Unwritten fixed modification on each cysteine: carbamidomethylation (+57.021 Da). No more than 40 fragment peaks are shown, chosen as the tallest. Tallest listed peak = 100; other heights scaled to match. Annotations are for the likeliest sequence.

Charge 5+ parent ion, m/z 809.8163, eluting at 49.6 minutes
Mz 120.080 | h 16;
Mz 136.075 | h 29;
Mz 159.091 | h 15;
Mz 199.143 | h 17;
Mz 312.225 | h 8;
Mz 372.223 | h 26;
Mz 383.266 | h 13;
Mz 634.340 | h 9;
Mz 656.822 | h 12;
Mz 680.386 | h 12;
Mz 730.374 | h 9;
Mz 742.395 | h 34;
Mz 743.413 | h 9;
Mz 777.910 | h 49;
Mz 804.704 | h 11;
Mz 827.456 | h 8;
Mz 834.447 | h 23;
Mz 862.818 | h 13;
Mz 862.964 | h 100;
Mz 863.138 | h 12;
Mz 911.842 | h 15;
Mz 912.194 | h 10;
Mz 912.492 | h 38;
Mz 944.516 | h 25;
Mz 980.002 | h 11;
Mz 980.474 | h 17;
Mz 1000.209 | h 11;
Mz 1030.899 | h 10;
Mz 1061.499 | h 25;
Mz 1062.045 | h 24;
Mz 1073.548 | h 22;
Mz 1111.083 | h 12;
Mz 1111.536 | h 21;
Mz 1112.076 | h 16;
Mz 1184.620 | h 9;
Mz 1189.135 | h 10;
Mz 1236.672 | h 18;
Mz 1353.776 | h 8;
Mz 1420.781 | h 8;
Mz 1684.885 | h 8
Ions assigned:
| m/z | ion |
|---|---|
| 862.964 | y16++ |
| 777.910 | y14++ |
| 912.492 | y17++ |
| 742.395 | y13++ |
| 136.075 | immonium Y |
| 372.223 | y3+ |
| 834.447 | y15++ |
| 1073.548 | y28+++ |
| 1111.536 | b18++ |
| 980.474 | b16++ |
| 199.143 | int VV |
| 120.080 | immonium F |
| 159.091 | immonium W |
| 680.386 | b6+ |
| 730.374 | y6+ |
| 827.456 | b7+ |
Rank 1: VPLQQNFQDNQFQ[Deamidated]GKWYVVGLAGNAILREDKDPQK [very weak, 15%]; else VPLQQNFQDNQFQGKWYVVGLAGNAILREDKDPQK with an M+1 precursor [very weak, 10%]; else VPLQQN[Deamidated]FQDNQFQGKWYVVGLAGNAILREDKDPQK [very weak, 10%]; else VPLQQNFQDN[Deamidated]QFQGKWYVVGLAGNAILREDKDPQK [very weak, 10%]

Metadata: Taxonomy: Homo sapiens. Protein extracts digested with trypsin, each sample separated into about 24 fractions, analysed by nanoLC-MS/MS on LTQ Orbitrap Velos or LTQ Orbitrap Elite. Peptides were generated by digestion with trypsin. Fragmented by HCD.